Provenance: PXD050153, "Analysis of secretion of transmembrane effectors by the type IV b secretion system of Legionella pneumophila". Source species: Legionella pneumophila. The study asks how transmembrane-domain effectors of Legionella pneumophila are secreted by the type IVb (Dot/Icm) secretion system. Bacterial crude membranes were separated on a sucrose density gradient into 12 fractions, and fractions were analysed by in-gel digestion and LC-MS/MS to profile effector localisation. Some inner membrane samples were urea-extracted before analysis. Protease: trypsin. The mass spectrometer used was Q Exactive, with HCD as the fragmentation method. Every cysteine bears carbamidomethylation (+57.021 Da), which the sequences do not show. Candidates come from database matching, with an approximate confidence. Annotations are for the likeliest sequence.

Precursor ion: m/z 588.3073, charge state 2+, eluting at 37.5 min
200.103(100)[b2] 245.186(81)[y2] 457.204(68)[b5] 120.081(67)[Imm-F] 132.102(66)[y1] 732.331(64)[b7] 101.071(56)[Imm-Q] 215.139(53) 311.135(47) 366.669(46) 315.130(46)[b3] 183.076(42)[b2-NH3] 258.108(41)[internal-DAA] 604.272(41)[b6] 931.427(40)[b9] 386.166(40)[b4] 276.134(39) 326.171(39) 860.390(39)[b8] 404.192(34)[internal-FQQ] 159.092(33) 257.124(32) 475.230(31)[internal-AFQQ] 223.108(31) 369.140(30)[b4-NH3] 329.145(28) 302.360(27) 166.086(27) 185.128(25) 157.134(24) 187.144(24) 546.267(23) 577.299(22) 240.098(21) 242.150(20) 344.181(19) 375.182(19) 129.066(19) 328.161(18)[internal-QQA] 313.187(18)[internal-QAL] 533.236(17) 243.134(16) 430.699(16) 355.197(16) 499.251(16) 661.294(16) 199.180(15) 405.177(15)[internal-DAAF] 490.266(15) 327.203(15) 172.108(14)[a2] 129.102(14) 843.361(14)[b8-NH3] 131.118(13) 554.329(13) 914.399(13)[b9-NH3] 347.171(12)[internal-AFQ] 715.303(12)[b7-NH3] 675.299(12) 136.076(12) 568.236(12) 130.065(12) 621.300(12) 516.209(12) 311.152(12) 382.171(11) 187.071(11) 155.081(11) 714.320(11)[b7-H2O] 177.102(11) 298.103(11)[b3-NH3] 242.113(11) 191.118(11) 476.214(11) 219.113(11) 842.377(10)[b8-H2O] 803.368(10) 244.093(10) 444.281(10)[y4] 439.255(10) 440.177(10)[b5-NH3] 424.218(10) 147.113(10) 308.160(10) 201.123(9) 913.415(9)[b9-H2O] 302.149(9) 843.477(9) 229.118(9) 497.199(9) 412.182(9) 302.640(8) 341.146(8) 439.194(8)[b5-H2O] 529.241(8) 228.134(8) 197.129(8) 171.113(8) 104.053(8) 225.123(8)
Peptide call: AQDAAFQQALL
Confidence in the match: almost certain
Molecular formula: C52H82N14O17
Mass error: +1.5 ppm
Matched intensity: 48%
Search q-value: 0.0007
Peptide ends: one end was not made by the enzyme